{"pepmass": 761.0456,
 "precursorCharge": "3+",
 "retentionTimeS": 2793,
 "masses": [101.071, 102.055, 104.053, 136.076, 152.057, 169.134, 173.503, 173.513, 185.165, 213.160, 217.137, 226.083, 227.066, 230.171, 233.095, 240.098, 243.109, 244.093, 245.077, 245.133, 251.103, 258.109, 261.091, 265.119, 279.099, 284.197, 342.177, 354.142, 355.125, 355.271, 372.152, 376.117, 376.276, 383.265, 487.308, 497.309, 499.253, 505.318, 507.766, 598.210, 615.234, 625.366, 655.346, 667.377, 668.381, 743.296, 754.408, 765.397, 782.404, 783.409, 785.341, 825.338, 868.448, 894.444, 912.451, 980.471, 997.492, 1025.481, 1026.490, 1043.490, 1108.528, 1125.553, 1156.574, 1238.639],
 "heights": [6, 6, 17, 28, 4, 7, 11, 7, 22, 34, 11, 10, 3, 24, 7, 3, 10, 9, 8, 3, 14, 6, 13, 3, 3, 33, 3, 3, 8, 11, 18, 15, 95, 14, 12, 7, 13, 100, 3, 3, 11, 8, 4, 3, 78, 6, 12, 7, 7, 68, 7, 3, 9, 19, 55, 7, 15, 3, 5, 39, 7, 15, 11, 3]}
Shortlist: {"VLAVNQENEQLMEDYEK(+229.16)": "99%"}
Mods: a TMT 6/10/11-plex tag on K17
Formula: C95[13C]4H158N23[15N]O35S
Monoisotopic mass: 2280.1147 Da
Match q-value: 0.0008
Protein: Alpha-actinin-1 (ACTN1, P12814)
Position in protein: 265-281
Residues whose order the peaks leave open: V1-L2
Marked peaks: 505.318 is y_2; 376.276 is y_1; 668.381 is y_3; 783.409 is y_4; 912.451 is y_5; 1043.490 is y_6; 213.160 is b_2; 284.197 is b_3; 136.076 is Y immonium; 230.171 is cleaved tag; 185.165 is a_2; 894.444 is y_5-H2O; 372.152 is internal NQE; 104.053 is M immonium; 1125.553 is b_10; 997.492 is b_9; 376.117 is internal MED; 251.103 is internal DY-CO; 383.265 is b_4; 261.091 is internal ME; 754.408 is b_7; 487.308 is y_2-H2O; 355.271 is a_4; 217.137 is internal LM-CO; 1156.574 is y_7; 226.083 is internal EN-H2O; 243.109 is internal NQ; 244.093 is internal EN; 868.448 is b_8; 625.366 is b_6; 245.077 is internal ED; 233.095 is internal ME-CO; 497.309 is b_5; 980.471 is b_9-NH3; 765.397 is y_4-H2O; 1108.528 is b_10-NH3; 258.109 is internal QE; 102.055 is E immonium; 101.071 is Q immonium; 354.142 is internal NQE-H2O; 1238.639 is b_11; 240.098 is internal QE-H2O; 279.099 is internal DY; 245.133 is internal LM; 1025.481 is y_6-H2O; 227.066 is internal ED-H2O; 342.177 is internal VNQ

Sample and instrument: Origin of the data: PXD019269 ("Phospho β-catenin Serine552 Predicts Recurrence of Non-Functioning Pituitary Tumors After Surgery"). Origin (species): Homo sapiens. The protease here was trypsin. Peptides were fragmented with HCD and the spectra were recorded on LTQ Orbitrap.